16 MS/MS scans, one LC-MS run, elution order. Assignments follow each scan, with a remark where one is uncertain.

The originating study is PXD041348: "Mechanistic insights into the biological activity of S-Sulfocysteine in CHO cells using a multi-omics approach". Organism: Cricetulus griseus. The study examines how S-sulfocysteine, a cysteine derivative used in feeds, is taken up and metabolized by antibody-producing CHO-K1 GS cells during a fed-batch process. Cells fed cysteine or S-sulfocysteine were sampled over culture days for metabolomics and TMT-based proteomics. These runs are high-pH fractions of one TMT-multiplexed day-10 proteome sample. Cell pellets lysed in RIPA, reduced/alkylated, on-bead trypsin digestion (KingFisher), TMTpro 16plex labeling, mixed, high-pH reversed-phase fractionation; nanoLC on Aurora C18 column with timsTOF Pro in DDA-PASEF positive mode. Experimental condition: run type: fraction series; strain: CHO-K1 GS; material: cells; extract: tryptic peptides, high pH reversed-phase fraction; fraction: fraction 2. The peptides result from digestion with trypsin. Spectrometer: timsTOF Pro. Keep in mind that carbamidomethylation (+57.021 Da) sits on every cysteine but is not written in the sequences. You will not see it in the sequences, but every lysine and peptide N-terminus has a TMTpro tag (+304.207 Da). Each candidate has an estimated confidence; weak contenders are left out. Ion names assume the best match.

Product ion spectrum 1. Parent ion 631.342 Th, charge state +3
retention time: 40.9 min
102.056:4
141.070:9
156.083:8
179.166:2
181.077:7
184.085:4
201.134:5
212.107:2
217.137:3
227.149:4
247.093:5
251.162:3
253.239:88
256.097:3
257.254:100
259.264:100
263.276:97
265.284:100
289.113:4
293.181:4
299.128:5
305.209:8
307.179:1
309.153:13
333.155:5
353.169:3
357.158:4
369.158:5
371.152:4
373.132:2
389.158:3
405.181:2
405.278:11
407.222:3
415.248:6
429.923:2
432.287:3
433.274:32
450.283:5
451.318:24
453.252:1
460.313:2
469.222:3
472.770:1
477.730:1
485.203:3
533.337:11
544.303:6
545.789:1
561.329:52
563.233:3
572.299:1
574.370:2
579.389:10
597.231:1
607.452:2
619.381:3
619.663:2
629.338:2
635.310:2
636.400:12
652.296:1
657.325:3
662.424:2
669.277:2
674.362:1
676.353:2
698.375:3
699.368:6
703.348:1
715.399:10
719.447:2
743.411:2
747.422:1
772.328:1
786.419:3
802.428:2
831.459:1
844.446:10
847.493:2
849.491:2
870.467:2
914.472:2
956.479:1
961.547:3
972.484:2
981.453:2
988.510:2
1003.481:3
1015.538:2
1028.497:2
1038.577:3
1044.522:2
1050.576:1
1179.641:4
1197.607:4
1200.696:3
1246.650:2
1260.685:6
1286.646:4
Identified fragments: [(451.32, "y1"), (579.39, "y2"), (636.40, "y3"), (719.45, "y4"), (847.49, "y5"), (961.55, "y7"), (433.27, "b1"), (561.33, "b2"), (715.40, "b4"), (844.45, "b5"), (988.51, "b7"), (619.38, "y3-NH3"), (415.25, "y5-H2O 2+"), (544.30, "b2-NH3"), (698.38, "b4-NH3"), (914.47, "b6-NH3"), (1028.50, "b8-NH3"), (405.28, "a1"), (533.34, "a2"), (102.06, "Imm-E")]
Interpretation: QQPGESGGQT[Dehydrated]GQK
Probability: 0.90
Close rivals: -
Modifications: dehydration on T10; Chemical formula: C67[13C]14H132N20[15N]4O27; Bonds covered: 11 of 12; Observed mass: 1891.004 Da

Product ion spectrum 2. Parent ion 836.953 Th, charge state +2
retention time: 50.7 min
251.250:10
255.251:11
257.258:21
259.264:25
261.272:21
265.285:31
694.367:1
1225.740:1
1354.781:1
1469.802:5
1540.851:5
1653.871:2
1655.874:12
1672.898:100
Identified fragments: [(694.37, "b5"), (1225.74, "b7"), (1354.78, "b8"), (1469.80, "b9"), (1540.85, "b10"), (1672.90, "p")]
Interpretation: GGSTSVKEDAN
Probability: 0.90
Close rivals: -
Modifications: only the fixed ones; Chemical formula: C57[13C]14H119N15[15N]4O26; Bonds covered: 5 of 10; Observed mass: 1671.891 Da

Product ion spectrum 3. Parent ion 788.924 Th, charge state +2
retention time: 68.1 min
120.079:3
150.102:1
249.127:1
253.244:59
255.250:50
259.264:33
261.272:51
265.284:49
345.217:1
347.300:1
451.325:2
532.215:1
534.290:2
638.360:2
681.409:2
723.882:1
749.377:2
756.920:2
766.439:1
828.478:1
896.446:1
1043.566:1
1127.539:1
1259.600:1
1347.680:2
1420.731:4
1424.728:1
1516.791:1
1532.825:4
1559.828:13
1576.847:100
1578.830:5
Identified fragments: [(451.33, "y1"), (681.41, "y3"), (828.48, "y4"), (1043.57, "y6"), (534.29, "b2"), (749.38, "b4"), (896.45, "b5"), (1576.85, "p"), (120.08, "Imm-F")]
Interpretation: NDNTFTEK
Probability: 0.65
Close rivals: -
Observed mass: 1575.833 Da

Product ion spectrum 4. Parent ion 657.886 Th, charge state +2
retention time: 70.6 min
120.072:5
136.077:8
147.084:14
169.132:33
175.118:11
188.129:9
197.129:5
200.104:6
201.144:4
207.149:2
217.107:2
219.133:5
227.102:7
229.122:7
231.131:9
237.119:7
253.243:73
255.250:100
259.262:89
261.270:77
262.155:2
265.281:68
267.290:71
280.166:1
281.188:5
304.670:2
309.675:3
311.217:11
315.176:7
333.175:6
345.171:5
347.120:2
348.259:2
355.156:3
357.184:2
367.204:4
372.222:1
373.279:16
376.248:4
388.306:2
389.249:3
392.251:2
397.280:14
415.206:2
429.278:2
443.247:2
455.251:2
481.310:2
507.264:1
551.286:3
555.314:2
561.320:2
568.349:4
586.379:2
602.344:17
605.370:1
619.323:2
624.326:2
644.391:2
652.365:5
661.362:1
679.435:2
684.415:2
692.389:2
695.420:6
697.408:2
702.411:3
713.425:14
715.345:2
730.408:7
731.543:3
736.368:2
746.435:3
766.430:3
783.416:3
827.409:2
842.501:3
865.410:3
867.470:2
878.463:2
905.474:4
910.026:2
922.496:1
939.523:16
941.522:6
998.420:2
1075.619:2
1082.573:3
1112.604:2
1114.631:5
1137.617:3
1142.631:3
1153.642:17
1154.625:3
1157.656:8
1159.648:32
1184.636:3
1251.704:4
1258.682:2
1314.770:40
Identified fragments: [(175.12, "y1"), (389.25, "y3"), (713.43, "y6"), (939.52, "y8"), (376.25, "b1"), (602.34, "b3"), (730.41, "b4"), (372.22, "y3-NH3"), (568.35, "y5-NH3"), (695.42, "y6-H2O"), (922.50, "y8-NH3"), (348.26, "a1"), (702.41, "a4"), (1314.77, "p")]
Interpretation: APEQPVTLR
Probability: 0.45
Close rivals: -
Observed mass: 1313.757 Da

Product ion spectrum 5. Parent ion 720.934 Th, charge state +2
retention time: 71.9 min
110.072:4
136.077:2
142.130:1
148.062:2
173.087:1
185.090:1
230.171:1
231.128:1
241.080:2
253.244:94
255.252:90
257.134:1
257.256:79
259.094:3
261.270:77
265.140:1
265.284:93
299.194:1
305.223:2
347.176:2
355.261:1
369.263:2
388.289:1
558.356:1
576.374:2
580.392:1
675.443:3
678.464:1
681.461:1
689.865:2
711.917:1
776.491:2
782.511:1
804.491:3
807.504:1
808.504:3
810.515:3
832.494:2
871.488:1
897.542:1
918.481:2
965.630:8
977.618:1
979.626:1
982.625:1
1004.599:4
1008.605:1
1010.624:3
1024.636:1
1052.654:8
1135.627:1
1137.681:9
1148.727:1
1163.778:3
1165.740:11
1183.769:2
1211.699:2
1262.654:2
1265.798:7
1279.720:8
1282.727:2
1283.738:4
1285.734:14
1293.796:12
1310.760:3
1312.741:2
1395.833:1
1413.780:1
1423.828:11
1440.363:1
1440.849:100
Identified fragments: [(148.06, "y1"), (965.63, "b3"), (1052.65, "b4"), (1165.74, "b5"), (1293.80, "b6"), (259.09, "y2-NH3"), (1148.73, "b5-NH3"), (1265.80, "a6"), (711.92, "p-H2O 2+"), (1440.85, "p")]
Interpretation: KVESLQE
Probability: 0.40
Close rivals: -
Observed mass: 1439.853 Da

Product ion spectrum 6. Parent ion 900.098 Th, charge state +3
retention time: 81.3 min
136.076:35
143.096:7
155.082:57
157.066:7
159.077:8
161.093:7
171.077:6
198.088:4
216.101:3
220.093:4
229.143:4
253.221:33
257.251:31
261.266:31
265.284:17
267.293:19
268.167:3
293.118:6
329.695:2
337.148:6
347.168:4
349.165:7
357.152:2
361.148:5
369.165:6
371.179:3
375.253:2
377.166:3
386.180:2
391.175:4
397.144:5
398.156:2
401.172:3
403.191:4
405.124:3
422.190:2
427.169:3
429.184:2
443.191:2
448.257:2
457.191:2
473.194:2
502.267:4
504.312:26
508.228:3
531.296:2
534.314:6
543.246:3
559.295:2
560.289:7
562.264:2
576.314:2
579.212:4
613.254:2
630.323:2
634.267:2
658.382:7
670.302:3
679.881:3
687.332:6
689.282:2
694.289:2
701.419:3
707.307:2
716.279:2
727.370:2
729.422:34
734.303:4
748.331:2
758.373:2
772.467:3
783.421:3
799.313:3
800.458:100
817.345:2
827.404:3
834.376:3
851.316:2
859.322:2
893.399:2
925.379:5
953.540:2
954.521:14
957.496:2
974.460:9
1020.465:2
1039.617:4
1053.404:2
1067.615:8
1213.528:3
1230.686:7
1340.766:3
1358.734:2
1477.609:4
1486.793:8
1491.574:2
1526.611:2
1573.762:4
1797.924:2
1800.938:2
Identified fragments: [(220.09, "y2"), (422.19, "y4"), (694.29, "y7"), (925.38, "y10"), (504.31, "b2"), (658.38, "b4"), (729.42, "b5"), (800.46, "b6"), (954.52, "b8"), (1067.62, "b9"), (1230.69, "b10"), (1358.73, "b11"), (1486.79, "b12"), (783.42, "b6-NH3"), (772.47, "a6"), (1039.62, "a9"), (268.17, "int. PGL"), (136.08, "Imm-Y")]
Interpretation: AQPGAAPGLYQQSAEGSSSQGTTSN
Probability: 0.99
Close rivals: -
Modifications: only the fixed ones; Chemical formula: C105[13C]7H177N31[15N]2O44; Bonds covered: 13 of 24; Observed mass: 2697.272 Da

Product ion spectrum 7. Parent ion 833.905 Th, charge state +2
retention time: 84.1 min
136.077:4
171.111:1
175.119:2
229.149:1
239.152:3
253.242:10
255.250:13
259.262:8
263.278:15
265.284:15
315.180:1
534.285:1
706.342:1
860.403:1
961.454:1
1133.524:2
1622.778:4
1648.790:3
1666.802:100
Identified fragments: [(175.12, "y1"), (706.34, "y6"), (1133.52, "y9"), (534.29, "b2"), (860.40, "b4"), (961.45, "b5"), (1666.80, "p"), (136.08, "Imm-Y")]
Interpretation: NDYYTPTGEFR
Probability: 0.90
Close rivals: -
Modifications: only the fixed ones; Chemical formula: C69[13C]7H108N16[15N]2O24; Bonds covered: 4 of 10; Observed mass: 1665.795 Da

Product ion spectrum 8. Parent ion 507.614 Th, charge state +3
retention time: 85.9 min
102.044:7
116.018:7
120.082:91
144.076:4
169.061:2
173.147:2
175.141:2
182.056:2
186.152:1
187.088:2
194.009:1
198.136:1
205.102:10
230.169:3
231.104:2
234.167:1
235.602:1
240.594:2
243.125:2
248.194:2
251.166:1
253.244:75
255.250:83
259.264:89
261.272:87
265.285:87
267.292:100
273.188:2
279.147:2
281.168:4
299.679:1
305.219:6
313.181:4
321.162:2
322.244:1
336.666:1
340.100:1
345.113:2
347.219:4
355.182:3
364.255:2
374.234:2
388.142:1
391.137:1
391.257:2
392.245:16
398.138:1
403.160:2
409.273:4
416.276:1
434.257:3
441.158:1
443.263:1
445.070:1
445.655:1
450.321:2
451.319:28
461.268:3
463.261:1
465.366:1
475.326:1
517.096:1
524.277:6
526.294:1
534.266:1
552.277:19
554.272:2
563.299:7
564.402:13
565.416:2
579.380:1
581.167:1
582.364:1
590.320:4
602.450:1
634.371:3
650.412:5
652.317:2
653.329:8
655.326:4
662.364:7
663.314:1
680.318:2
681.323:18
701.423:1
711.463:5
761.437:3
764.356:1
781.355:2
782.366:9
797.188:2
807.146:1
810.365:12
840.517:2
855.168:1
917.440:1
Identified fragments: [(451.32, "y1"), (564.40, "y2"), (711.46, "y3"), (840.52, "y4"), (392.25, "b1"), (552.28, "b2"), (681.32, "b3"), (810.37, "b4"), (534.27, "b2-H2O"), (663.31, "b3-H2O"), (364.26, "a1"), (524.28, "a2"), (653.33, "a3"), (782.37, "a4"), (120.08, "Imm-F")]
Interpretation: SCEEFIK
Probability: 0.99
Close rivals: -
Modifications: only the fixed ones; Chemical formula: C55[13C]14H111N11[15N]4O20S; Bonds covered: 6 of 6; Observed mass: 1519.820 Da

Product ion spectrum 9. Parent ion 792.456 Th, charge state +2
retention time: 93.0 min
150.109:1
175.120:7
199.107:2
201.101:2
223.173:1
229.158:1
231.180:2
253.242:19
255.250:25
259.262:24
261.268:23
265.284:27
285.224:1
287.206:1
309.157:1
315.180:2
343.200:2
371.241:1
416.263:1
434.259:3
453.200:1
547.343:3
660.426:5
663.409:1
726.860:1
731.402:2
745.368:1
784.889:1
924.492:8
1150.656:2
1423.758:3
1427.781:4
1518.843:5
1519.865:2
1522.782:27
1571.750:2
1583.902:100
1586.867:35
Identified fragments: [(175.12, "y1"), (416.26, "y4"), (924.49, "y9"), (1150.66, "y11"), (434.26, "b1"), (547.34, "b2"), (660.43, "b3")]
Interpretation: ELLPGQPEAVAR
Probability: 0.80
Close rivals: -
Observed mass: 1582.897 Da

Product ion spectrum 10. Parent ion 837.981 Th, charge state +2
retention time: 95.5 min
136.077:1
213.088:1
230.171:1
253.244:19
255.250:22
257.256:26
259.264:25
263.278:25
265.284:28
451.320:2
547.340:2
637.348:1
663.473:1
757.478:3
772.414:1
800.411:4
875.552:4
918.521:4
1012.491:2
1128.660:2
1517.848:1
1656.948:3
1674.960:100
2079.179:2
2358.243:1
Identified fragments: [(451.32, "y1"), (663.47, "y3"), (875.55, "y5"), (637.35, "b4"), (800.41, "b5"), (1012.49, "b7"), (772.41, "a5"), (1674.96, "p"), (136.08, "Imm-Y")]
Interpretation: SGTSYPDVLK
Probability: 0.85
Close rivals: -
Modifications: only the fixed ones; Chemical formula: C63[13C]14H125N13[15N]4O23; Bonds covered: 4 of 9; Observed mass: 1673.947 Da

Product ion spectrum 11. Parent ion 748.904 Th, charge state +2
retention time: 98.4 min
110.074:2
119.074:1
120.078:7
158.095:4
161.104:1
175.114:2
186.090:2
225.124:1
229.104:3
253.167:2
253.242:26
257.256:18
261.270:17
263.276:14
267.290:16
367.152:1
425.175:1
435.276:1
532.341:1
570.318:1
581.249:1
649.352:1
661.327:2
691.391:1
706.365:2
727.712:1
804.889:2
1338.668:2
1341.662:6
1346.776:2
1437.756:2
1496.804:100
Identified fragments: [(435.28, "y3"), (649.35, "b3"), (706.37, "b4"), (158.10, "y1-NH3"), (661.33, "y5-NH3"), (1496.80, "p"), (120.08, "Imm-F")]
Interpretation: SEQGINEFLR
Probability: 0.75
Close rivals: -
Observed mass: 1495.793 Da

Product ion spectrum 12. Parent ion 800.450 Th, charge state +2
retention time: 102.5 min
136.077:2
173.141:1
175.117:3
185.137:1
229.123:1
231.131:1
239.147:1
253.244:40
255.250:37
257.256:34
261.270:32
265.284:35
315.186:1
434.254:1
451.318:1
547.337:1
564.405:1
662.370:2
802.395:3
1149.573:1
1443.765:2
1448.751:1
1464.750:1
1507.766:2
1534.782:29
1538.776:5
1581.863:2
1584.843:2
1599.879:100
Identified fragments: [(451.32, "y1"), (564.41, "y2"), (434.25, "b1"), (547.34, "b2"), (662.37, "b3"), (1149.57, "b7"), (1599.88, "p")]
Interpretation: EIDMNEIK
Probability: 0.75
Close rivals: -
Observed mass: 1598.885 Da

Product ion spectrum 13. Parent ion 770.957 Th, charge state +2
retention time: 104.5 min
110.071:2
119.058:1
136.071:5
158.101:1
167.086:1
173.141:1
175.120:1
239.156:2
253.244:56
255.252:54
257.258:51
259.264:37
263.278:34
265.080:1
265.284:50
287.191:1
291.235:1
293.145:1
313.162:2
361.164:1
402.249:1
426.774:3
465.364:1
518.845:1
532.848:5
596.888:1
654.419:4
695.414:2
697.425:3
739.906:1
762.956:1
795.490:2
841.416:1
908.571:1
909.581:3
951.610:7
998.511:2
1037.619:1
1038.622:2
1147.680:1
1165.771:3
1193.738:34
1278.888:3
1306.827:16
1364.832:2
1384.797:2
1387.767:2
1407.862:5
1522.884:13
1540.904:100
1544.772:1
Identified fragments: [(951.61, "b3"), (532.85, "b4 2+"), (1193.74, "b5"), (1306.83, "b6"), (1407.86, "b7"), (1540.90, "p")]
Interpretation: KDVIELTD
Probability: 0.60
Close rivals: -
Observed mass: 1539.899 Da

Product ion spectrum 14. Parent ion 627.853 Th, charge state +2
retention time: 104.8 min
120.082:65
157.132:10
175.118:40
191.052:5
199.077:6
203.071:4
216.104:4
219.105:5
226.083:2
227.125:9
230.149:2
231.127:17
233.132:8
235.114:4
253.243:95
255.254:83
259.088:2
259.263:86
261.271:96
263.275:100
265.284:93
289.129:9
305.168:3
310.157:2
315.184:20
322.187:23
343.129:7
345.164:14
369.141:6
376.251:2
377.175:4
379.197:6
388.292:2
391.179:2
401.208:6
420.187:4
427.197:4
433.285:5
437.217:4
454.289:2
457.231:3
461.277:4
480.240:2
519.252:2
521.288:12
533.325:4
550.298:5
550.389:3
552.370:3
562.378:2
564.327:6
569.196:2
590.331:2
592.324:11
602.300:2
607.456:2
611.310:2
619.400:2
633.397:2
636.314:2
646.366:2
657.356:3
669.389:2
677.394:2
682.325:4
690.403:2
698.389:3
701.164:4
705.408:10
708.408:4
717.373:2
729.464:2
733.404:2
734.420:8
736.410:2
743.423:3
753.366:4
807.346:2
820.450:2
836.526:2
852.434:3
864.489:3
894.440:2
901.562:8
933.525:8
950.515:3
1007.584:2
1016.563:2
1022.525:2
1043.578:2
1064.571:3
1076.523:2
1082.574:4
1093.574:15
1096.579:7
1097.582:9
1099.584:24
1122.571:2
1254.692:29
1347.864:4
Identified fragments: [(175.12, "y1"), (322.19, "y2"), (437.22, "y3"), (550.30, "y4"), (734.42, "y6"), (521.29, "b2"), (592.32, "b3"), (705.41, "b4"), (933.53, "b6"), (420.19, "y3-NH3"), (564.33, "a3"), (1254.69, "p"), (120.08, "Imm-F")]
Interpretation: SEAILDFR
Probability: 0.75
Close rivals: -
Observed mass: 1253.691 Da

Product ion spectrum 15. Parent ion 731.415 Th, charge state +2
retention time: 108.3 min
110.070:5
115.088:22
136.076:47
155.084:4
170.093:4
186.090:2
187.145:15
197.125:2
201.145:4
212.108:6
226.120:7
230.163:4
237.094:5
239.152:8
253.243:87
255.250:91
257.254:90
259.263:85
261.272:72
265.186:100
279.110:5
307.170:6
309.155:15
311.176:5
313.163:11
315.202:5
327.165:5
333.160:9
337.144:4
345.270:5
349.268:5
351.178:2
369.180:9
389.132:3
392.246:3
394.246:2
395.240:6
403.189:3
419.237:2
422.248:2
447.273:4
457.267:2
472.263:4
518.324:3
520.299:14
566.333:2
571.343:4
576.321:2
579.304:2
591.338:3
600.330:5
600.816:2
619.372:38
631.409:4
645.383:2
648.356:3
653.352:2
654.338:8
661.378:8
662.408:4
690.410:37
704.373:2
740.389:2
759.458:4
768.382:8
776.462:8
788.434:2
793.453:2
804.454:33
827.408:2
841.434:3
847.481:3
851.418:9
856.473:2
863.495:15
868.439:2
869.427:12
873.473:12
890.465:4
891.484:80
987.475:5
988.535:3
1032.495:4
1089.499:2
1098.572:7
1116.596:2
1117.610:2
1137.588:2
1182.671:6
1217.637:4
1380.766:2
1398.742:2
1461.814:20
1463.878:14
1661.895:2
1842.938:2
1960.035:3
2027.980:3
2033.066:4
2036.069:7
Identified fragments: [(571.34, "y5"), (520.30, "b2"), (619.37, "b3"), (690.41, "b4"), (804.45, "b5"), (891.48, "b6"), (988.54, "b7"), (1116.60, "b8"), (1217.64, "b9"), (457.27, "y4-NH3"), (873.47, "b6-H2O"), (776.46, "a5"), (1461.81, "p")]
Interpretation: NTVANSPQTLL
Probability: 0.99
Close rivals: -
Modifications: only the fixed ones; Chemical formula: C57[13C]7H109N15[15N]2O21; Bonds covered: 8 of 10; Observed mass: 1460.815 Da

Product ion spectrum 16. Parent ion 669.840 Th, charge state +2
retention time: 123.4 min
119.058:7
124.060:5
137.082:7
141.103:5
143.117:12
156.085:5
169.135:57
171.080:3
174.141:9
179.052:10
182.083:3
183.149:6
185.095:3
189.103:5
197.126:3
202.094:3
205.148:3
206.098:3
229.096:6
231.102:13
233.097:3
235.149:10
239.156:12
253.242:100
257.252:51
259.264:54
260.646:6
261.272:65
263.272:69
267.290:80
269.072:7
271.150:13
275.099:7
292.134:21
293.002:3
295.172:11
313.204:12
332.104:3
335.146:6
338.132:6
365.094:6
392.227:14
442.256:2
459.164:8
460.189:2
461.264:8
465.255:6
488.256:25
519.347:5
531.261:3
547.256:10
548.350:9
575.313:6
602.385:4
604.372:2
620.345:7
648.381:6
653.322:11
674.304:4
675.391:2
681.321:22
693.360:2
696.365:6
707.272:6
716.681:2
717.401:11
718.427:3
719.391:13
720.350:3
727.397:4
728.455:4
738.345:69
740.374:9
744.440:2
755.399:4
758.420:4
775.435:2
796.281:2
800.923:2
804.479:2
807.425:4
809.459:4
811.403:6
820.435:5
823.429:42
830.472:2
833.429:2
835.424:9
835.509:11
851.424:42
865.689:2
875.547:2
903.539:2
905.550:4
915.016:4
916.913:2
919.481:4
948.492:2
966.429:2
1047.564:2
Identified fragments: [(292.13, "y2"), (488.26, "y4"), (681.32, "b3"), (738.35, "b4"), (851.42, "b5"), (948.49, "b6"), (1047.56, "b7"), (833.43, "b5-H2O"), (653.32, "a3"), (823.43, "a5")]
Interpretation: SCEGIPVCL
Probability: 0.90
Close rivals: -
Modifications: only the fixed ones; Chemical formula: C50[13C]7H96N12[15N]2O18S2; Bonds covered: 5 of 8; Observed mass: 1337.665 Da